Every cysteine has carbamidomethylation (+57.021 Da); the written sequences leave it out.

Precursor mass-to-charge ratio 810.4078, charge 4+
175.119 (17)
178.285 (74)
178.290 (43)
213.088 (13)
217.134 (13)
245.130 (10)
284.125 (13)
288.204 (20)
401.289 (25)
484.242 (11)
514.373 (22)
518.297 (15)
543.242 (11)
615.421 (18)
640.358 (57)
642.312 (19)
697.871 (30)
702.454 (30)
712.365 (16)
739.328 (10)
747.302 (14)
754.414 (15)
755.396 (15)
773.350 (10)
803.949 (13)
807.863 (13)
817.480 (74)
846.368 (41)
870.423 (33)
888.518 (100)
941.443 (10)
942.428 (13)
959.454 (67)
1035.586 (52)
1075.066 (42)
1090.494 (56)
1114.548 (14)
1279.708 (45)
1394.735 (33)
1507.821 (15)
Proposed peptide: GINESDMVLMPDASTAVIDPFFADSTLIIR, 99%
Molecular formula: C143H228N34O47S2 | Calculated mass: 3237.5938 Da | Error: +2.6 ppm | Cleavages seen: 17 of 29 | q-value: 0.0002 | Species: Escherichia coli | Residues the ladder does not order: G1-M7, P11-A16, P20-F21
Explained peaks:
175.119 (17) (y1)
178.285 (74) (n/a)
178.290 (43) (n/a)
213.088 (13) (int(PD))
217.134 (13) (int(PF-CO))
245.130 (10) (int(PF))
284.125 (13) (int(PDA))
288.204 (20) (y2)
401.289 (25) (y3)
484.242 (11) (n/a)
514.373 (22) (y4)
518.297 (15) (y9^2)
543.242 (11) (int(PDASTA))
615.421 (18) (y5)
640.358 (57) (y11^2)
642.312 (19) (n/a)
697.871 (30) (y12^2)
702.454 (30) (y6)
712.365 (16) (n/a)
739.328 (10) (n/a)
747.302 (14) (b7)
754.414 (15) (y13^2)
755.396 (15) (n/a)
773.350 (10) (n/a)
803.949 (13) (y14^2)
807.863 (13) (n/a)
817.480 (74) (y7)
846.368 (41) (b8)
870.423 (33) (n/a)
888.518 (100) (y8)
941.443 (10) (b9-H2O)
942.428 (13) (b9-NH3)
959.454 (67) (b9)
1035.586 (52) (y9)
1075.066 (42) (y20^2)
1090.494 (56) (b10)
1114.548 (14) (n/a)
1279.708 (45) (y11)
1394.735 (33) (y12)
1507.821 (15) (y13)

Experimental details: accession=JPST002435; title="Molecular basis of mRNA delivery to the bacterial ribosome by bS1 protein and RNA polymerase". Sample origin: Escherichia coli. The protein sample was treated with trypsin for digestion. The fragmentation method was HCD, and the measurements were made on Orbitrap Fusion Lumos.